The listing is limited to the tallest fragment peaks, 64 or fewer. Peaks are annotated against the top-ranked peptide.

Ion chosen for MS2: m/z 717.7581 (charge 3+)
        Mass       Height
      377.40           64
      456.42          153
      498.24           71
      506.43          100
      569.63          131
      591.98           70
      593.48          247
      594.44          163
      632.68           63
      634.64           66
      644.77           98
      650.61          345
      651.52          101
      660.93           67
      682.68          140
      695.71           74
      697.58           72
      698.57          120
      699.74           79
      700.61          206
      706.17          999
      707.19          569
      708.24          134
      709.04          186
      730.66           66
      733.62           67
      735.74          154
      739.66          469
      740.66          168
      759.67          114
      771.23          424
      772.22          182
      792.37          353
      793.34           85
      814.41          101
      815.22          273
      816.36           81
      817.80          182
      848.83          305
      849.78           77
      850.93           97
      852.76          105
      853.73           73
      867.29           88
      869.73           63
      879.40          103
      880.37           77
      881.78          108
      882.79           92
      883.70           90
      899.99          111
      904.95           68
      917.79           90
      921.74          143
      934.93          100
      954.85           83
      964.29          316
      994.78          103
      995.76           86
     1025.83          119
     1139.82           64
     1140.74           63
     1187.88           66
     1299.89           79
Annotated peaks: y4 at 456.42, y5 at 569.63, y6 at 682.68, y7 at 739.66, y8 at 852.76, y18^2 at 934.93, b7 at 759.67, b13 at 1299.89, b13^2 at 650.61, b15^2 at 735.74, b16^2 at 792.37, b17^2 at 848.83, b9-H2O at 869.73, y7 iso1 at 740.66, y8 iso1 at 853.73
Matches:
1. AVIFVDNAGADIILGIIPLAR | 90%
Modifications: none
Explained intensity: 28%
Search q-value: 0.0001
Stretches of unproven order: A1-I3, F4-N7, A8-I13, P18-R21

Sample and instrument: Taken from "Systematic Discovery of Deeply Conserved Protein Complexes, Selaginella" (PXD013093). The sample analysed here came from Selaginella moellendorffii. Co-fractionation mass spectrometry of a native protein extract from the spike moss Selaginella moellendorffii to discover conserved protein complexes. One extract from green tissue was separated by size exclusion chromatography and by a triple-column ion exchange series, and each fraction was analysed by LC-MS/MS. The sample: run type: fraction series; material: green tissue; extract: native protein extract, size exclusion chromatography; fraction: SEC fraction 26. Proteins were digested with trypsin. The mass spectrometer was Orbitrap Fusion Lumos. MS2 resolution: low (0.5 m/z tolerance).